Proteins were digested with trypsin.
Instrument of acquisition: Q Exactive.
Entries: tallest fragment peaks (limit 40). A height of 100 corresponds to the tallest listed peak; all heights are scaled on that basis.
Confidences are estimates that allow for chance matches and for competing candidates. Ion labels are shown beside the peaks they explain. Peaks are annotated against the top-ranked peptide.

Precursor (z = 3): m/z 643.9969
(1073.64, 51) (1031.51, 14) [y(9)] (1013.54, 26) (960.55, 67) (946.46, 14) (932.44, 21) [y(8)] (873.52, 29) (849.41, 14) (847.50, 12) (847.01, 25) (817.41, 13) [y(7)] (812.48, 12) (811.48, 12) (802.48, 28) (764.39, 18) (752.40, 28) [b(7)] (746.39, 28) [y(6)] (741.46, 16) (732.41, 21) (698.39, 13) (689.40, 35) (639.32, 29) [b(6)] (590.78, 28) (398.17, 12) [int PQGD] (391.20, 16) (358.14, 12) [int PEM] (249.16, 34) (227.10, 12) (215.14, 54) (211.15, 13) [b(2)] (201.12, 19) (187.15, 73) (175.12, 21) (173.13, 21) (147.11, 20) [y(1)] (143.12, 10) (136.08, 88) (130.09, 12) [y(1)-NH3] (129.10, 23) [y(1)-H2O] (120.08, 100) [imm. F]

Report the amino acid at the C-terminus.
Lysine, symbol K.

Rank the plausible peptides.
LPQGDQLFVDAPEMIEK
Confidence: very high

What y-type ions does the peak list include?
y1, y6, y7, y8 and y9.

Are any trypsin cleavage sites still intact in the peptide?
No, none.

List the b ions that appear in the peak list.
b2, b6 and b7.